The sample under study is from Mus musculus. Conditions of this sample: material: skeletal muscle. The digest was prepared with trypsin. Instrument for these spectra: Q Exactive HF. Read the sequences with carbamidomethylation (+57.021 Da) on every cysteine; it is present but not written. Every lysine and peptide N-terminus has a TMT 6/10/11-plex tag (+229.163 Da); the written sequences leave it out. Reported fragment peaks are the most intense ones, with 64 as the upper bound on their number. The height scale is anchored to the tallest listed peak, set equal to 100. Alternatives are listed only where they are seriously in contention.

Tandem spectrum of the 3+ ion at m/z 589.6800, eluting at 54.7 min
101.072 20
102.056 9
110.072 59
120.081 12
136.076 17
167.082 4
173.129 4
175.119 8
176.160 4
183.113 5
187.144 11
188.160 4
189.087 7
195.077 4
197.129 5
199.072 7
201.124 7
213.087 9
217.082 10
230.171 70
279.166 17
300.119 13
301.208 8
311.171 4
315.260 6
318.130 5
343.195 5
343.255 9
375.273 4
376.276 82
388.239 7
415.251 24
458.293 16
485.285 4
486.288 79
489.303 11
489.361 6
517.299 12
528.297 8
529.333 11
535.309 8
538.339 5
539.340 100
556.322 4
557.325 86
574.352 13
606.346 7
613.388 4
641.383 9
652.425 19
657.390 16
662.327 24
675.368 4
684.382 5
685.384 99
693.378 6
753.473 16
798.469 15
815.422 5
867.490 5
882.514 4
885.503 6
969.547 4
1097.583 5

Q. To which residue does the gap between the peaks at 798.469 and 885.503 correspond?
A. Spacing 87.034 -> serine (S), residue mass 87.032.

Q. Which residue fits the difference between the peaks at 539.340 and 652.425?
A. Observed 113.085, residue mass 113.084, matched to leucine or isoleucine (L/I).

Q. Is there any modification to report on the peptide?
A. Negative.

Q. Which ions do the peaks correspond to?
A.
  539.340 y2
  685.384 b5
  557.325 b4
  376.276 y1
  486.288 b3
  230.171 whole tag
  415.251 b2
  101.072 imm. Q
  652.425 y3
  136.076 imm. Y
  458.293 a3
  657.390 a5
  753.473 y4
  798.469 b6
  300.119 SET-H2O internal
  529.333 a4
  217.082 SE internal
  102.056 imm. E
  301.208 b1
  201.124 LS internal
  189.087 SE-CO internal
  199.072 SE-H2O internal
  885.503 b7
  867.490 b7-H2O
  183.113 LS-H2O internal
  318.130 SET internal
  1097.583 b9-H2O
  173.129 LS-CO internal
  882.514 y5
  969.547 y6

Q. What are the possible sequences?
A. ANAAQLSETLYK
Assignment confidence: very likely, 90%
Could also be: none

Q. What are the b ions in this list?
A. b1, b2, b3, b4, b5, b6 and b7.